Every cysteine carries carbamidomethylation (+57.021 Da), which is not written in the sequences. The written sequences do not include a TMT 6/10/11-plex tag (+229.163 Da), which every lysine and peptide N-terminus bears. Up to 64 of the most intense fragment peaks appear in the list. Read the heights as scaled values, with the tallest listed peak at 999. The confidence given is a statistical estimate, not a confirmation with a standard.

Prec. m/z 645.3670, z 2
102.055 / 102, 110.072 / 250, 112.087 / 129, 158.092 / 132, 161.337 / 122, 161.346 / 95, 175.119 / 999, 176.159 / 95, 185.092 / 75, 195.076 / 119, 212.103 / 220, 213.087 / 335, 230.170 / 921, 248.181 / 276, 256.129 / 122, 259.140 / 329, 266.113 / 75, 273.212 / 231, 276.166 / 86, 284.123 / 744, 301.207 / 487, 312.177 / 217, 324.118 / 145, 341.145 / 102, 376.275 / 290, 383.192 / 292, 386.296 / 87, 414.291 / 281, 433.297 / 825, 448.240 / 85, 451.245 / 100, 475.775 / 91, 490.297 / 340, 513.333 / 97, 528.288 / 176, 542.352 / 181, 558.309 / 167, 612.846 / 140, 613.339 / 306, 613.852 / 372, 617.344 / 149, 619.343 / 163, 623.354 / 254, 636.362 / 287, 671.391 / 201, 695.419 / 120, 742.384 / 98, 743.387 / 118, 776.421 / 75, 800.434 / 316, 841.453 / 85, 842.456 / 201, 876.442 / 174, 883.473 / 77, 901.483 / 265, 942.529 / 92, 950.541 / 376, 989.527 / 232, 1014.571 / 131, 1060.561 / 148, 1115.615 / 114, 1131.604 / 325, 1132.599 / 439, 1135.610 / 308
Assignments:
imm E: 102.055
imm R-NH3: 112.087
y1-NH3: 158.092
y1: 175.119
cleaved tag: 230.170
y2-NH3: 259.140
a1: 273.212
y2: 276.166
b1: 301.207
a2: 386.296
b2: 414.291
y4: 490.297
b3: 542.352
y5: 619.343
parent-H2O^2: 636.362
b4: 671.391
b5: 800.434
y7: 876.442
b6-H2O: 883.473
b6: 901.483
y8: 989.527
b7: 1014.571
b8: 1115.615
Call: AIQQ[+0.9840]ETITR (confidence 0.98)
Modified residues: deamidation on Q4
Elemental formula: C52[13C]4H97N14[15N]O19
Calculated monoisotopic mass: 1288.7190 Da
Bonds covered: 8 of 8
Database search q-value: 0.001
Precursor neutral mass: 1288.719 Da
Order not fixed by the main ion series: none

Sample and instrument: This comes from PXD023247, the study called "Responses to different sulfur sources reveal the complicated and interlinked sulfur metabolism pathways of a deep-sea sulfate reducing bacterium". The sample was taken from Oceanidesulfovibrio marinus. Sample conditions: run type: fraction series; strain: CS1; material: cells. For digestion, trypsin was used. The peptide ions were fragmented by HCD; the mass spectrometer was Q Exactive Plus.